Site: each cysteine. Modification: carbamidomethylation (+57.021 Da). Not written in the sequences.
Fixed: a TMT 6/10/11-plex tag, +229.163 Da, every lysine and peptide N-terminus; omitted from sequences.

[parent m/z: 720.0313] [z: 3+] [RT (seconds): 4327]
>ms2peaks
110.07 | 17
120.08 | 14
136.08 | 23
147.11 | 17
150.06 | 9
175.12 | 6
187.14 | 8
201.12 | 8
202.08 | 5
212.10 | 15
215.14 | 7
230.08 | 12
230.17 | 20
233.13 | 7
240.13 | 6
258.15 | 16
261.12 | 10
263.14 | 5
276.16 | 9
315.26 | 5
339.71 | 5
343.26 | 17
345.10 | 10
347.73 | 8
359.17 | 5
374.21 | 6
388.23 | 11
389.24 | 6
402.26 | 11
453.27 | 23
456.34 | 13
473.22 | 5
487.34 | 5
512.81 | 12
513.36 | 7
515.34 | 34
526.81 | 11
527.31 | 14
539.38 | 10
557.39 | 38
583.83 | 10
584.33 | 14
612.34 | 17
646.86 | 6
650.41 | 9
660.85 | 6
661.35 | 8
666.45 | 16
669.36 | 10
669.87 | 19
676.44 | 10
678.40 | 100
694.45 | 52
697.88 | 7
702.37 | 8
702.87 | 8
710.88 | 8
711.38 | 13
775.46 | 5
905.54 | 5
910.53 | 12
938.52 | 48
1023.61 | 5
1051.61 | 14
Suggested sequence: IITHPNFNGNTLDNDIM
Probability: 0.99
Modifications: only the fixed ones; Elemental formula: C91[13C]4H149N24[15N]O30S; Precursor error: -0.3 ppm; Matched intensity: 45%; Cleavages seen: 11 of 16; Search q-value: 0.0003; Protein match: Trypsin (P00761); Position in protein: 78-94; Taxon: Sus scrofa; Termini: one end was not made by the enzyme
Fragment matches:
y1	150.06
y2	263.14
b1	343.26
b2	456.34
b3	557.39
b4	694.45
b4^2	347.73
b6	905.54
b6^2	453.27
b7^2	526.81
b8^2	583.83
b9^2	612.34
b10^2	669.36
b3-H2O	539.38
b4-H2O	676.44
b10-NH3^2	660.85
b11-H2O^2	710.88
b11-NH3^2	711.38
a1	315.26
a4	666.45
internal-DND	345.10
internal-PNF	359.17
internal-PNFN	473.22
imm(H)	110.07
imm(F)	120.08
tag ion	230.17
b7^2 13C	527.31
b8^2 13C	584.33
b10-NH3^2 13C	661.35

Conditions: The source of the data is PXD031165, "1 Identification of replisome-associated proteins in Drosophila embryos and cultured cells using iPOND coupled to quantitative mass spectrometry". The origin of the sample is Drosophila melanogaster. Sample conditions: extract: iPOND streptavidin pull-down of EdU-labelled nascent chromatin; multiplexed conditions: EdU pulse and thymidine chase replicates. Digest: trypsin. Note that fragmentation was by HCD.